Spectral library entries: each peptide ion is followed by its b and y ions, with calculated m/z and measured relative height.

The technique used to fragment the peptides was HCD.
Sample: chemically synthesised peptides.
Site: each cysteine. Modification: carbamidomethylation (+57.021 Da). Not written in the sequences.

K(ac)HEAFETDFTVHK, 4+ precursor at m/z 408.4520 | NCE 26
147.113 20 y1
219.111 6 b3(2+)
242.648 8 y4(2+)
254.629 11 b4(2+)
283.148 2 y7(3+)
284.172 39 y2
308.172 46 b2
316.182 28 y5(2+)
373.695 15 y6(2+)
375.185 3 y9(3+)
383.240 28 y3
392.685 6 b6(2+)
424.219 32 y7(2+)
437.214 48 b3
443.209 3 b7(2+)
484.288 53 y4
488.740 12 y8(2+)
508.251 100 b4
562.275 6 y9(2+)
631.356 38 y5
655.320 45 b5
746.383 25 y6
784.362 13 b6
847.431 13 y7
885.410 1 b7
1000.437 7 b8

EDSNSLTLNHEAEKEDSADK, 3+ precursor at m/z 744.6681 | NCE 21
245.077 29 b2
686.802 29 y12(2+)
743.344 43 y13(2+)
793.868 100 y14(2+)
850.410 57 y15(2+)
893.926 43 y16(2+)
950.948 14 y17(2+)
994.464 43 y18(2+)

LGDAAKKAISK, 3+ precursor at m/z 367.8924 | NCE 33
147.113 50 y1
171.113 21 b2
234.145 100 y2
273.684 1 y5(2+)
286.140 9 b3
337.732 14 y6(2+)
347.229 20 y3
357.177 1 b4
373.250 30 y7(2+)
378.224 2 b8(2+)
408.769 68 y8(2+)
418.266 45 y4
466.282 23 y9(2+)
494.793 92 y10(2+)
546.361 53 y5
674.456 31 y6
745.493 19 y7
755.441 15 b8
816.530 8 y8

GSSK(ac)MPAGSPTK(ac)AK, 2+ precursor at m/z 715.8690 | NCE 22
147.113 1 y1
218.150 2 y2
402.198 6 b4
449.753 1 y9(2+)
533.239 33 b5
586.356 6 y5
600.326 2 y11(2+)
630.292 1 b6
643.842 4 y12(2+)
673.388 2 y6
701.329 3 b7
730.409 6 y7
758.350 1 b8
801.446 2 y8
845.382 3 b9
898.499 100 y9
1029.540 15 y10
1213.588 1 b12
1284.625 1 b13

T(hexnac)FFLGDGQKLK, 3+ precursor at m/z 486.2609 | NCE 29
147.113 11 y1
260.197 11 y2
373.214 3 y7(2+)
388.292 6 y3
429.756 10 y8(2+)
503.290 68 y9(2+)
573.372 23 y5
576.824 15 y10(2+)
688.399 12 y6
745.420 100 y7
858.504 59 y8
1005.573 72 y9

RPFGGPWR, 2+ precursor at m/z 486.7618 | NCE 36
175.119 59 y1
254.161 3 b2
258.140 6 y4(2+)
306.666 1 b6(2+)
361.198 1 y2
399.706 3 b7(2+)
401.230 4 b3
408.711 17 y7(2+)
458.251 8 y3
515.273 73 y4
572.294 31 y5
612.325 7 b6
719.362 33 y6
798.405 22 b7
816.415 100 y7

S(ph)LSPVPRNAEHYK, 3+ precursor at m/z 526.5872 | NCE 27
147.113 7 y1
281.090 13 b2
310.176 7 y2
368.122 8 b3
447.235 4 y3
507.759 24 y8(2+)
557.294 6 y9(2+)
576.278 3 y4
605.820 100 y10(2+)
649.336 48 y11(2+)

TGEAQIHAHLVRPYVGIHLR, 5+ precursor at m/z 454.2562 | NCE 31
159.076 89 b2
175.119 28 y1
213.135 31 y3(2+)
269.677 3 y4(2+)
288.119 3 b3
288.203 25 y2
298.187 6 y5(2+)
425.262 35 y3
441.607 2 y11(3+)
487.293 30 y12(3+)
510.972 22 y13(3+)
525.279 2 b14(3+)
555.830 7 y9(2+)
556.658 97 y14(3+)
558.302 2 b15(3+)
594.353 49 y15(3+)
595.367 35 y5
605.364 29 y10(2+)
637.039 8 y16(3+)
660.718 81 y17(3+)
661.906 59 y11(2+)
694.436 7 y6
698.385 7 b19(3+)
730.436 89 y12(2+)
765.954 100 y13(2+)
834.484 60 y14(2+)
891.026 19 y15(2+)
954.552 20 y8